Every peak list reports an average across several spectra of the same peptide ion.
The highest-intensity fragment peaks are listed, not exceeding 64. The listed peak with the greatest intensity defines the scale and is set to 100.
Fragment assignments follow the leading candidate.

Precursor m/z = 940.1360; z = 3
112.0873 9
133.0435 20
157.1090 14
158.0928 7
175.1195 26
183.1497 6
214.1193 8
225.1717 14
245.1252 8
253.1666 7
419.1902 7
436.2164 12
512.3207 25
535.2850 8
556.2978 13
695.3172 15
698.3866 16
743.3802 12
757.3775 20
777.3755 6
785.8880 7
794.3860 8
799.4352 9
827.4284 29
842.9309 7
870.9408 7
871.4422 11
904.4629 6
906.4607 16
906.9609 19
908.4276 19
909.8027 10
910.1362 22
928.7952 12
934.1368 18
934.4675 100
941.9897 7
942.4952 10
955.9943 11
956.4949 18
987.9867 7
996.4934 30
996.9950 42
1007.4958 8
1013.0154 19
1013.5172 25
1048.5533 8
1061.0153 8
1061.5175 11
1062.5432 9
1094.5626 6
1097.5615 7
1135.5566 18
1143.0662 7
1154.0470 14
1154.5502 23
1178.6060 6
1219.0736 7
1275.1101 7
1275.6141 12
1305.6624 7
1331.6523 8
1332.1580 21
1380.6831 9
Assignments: {"175.1195": "y1", "436.2164": "y4", "535.2850": "y5", "695.3172": "y6", "794.3860": "y7", "908.4276": "y8", "1007.4958": "y9", "1135.5566": "y11", "1305.6624": "y13", "996.4934": "y18²⁺", "1061.0153": "y19²⁺", "1154.0470": "y21²⁺", "1275.1101": "y23²⁺", "1331.6523": "y24²⁺", "512.3207": "b4", "698.3866": "b6", "827.4284": "b7", "556.2978": "b9²⁺", "757.3775": "b12²⁺", "785.8880": "b13²⁺", "870.9408": "b15²⁺", "906.4607": "b16²⁺", "955.9943": "b17²⁺", "1013.0154": "b18²⁺", "1062.5432": "b19²⁺", "157.1090": "y1-H2O", "158.0928": "y1-NH3", "245.1252": "y2-NH3", "419.1902": "y4-NH3", "1061.5175": "y10-NH3", "987.9867": "y18-NH3²⁺", "253.1666": "b2-NH3", "1094.5626": "b9-NH3", "799.4352": "a7", "934.1368": "precursor-H2O³⁺", "934.4675": "precursor-NH3³⁺", "214.1193": "int. VN", "112.0873": "imm(R-NH3)", "133.0435": "imm(C(cam))", "871.4422": "b15²⁺ 13C", "906.9609": "b16²⁺ 13C", "956.4949": "b17²⁺ 13C", "996.9950": "y18²⁺ 13C", "1013.5172": "b18²⁺ 13C", "1154.5502": "y21²⁺ 13C", "1275.6141": "y23²⁺ 13C", "1332.1580": "y24²⁺ 13C"}
Best candidate: RLLEGEEQRLC[+57.0215]EGIGAVNVC[+57.0215]VSSSR
How sure: confident
Mods: carbamidomethylation on C11 and carbamidomethylation on C20
Matched intensity: 83%
Cleavages seen: 17 of 24
Protein's organism: Homo sapiens
Stretches of unproven order: L3-E4, G5-E6, Q8-R9, L10-E12

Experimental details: Sample source (organism): Homo sapiens. MS/MS fragmentation: HCD.